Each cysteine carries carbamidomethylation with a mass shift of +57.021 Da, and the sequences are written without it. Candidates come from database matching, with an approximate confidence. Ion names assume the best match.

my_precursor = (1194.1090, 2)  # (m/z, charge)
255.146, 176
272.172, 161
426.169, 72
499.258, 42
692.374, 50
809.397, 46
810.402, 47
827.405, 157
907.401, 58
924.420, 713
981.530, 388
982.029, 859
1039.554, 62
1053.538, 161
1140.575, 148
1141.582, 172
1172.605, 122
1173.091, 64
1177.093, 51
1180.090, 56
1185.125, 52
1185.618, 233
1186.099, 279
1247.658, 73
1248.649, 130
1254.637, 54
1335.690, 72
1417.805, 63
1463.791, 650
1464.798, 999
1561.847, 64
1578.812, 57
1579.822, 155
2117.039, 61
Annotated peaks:
mz,ion
272.17,y2 +PR
692.37,y6
1053.54,y9 +PYT
1140.58,y10 +S
1463.79,y13 +PII
1578.81,y14 +D
981.53,y17²⁺ +LNR
426.17,b3 +FYD
809.40,b6 +LNR
924.42,b7 +D
1247.66,b10 +PII
255.15,y2-NH3
907.40,b7-NH3
810.40,b6 M+1
982.03,y17²⁺ M+1
1141.58,y10 M+1
1464.80,y13 M+1
Peptide: FYDLNRDPIISPYTGISYPR [strong]
Modified residues: none
Monoisotopic mass: 2386.1957 Da
Precursor error: +3.2 ppm
Residues whose order the peaks leave open: F1-D3, L4-R6, P8-I10, P12-T14, G15-Y18, P19-R20

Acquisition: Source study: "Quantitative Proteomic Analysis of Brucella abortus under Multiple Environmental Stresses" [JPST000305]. Organism of origin: Brucella abortus. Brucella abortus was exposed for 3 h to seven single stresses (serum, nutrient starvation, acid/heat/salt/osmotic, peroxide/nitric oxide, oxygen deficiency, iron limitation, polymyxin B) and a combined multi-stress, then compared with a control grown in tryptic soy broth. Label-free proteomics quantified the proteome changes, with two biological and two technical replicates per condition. The sample: strain: 104-M; material: cells. The peptides result from digestion with trypsin. Spectra were acquired on Q Exactive.